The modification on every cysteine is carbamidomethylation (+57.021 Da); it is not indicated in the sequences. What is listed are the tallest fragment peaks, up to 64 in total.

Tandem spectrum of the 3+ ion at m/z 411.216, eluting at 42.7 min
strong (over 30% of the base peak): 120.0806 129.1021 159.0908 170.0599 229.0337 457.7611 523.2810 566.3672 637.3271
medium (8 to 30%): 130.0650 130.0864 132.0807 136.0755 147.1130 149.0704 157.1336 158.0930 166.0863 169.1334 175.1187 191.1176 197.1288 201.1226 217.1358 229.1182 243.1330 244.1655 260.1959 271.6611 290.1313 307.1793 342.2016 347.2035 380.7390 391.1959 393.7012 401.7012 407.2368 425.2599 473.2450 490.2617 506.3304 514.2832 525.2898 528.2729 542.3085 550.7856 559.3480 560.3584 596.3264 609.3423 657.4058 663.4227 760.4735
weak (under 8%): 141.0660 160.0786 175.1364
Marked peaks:
| m/z | ion |
|---|---|
| 175.1187 | y1 |
| 271.6611 | y4²⁺ |
| 307.1793 | y5²⁺ |
| 407.2368 | y7²⁺ |
| 457.7611 | y8²⁺ |
| 523.2810 | y9²⁺ |
| 158.0930 | y1-NH3 |
| 525.2898 | y4-NH3 |
| 596.3264 | y5-NH3 |
| 290.1313 | a2 |
| 159.0908 | immonium W |
Peptide: WMTSLAPNRR, 0.99
PTMs: none; Calculated monoisotopic mass: 1230.6292 Da; Explained intensity: 31%; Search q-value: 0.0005; From protein: Ephexin-1 (NGEF, Q8N5V2); Protein positions: 592-601; Precursor neutral mass: 1230.626 Da; Order taken from the database: S4-L5, P7-R9
Likely co-fragmented peptide: VEIMPPPPKPK, 3+, precursor 411.57. Ions: y1 147.1130, b2 229.1182, y2 244.1655, b3 342.2016, b4 473.2450, y5 566.3672, y7 760.4735

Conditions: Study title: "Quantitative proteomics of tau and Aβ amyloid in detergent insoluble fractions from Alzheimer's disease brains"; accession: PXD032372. Sample species: Homo sapiens. Conditions of this sample: material: frontal cortex; clinical group: Alzheimer's disease. Enzymatic digestion was performed using trypsin. Fragmentation was carried out by HCD, with Orbitrap Eclipse as the instrument.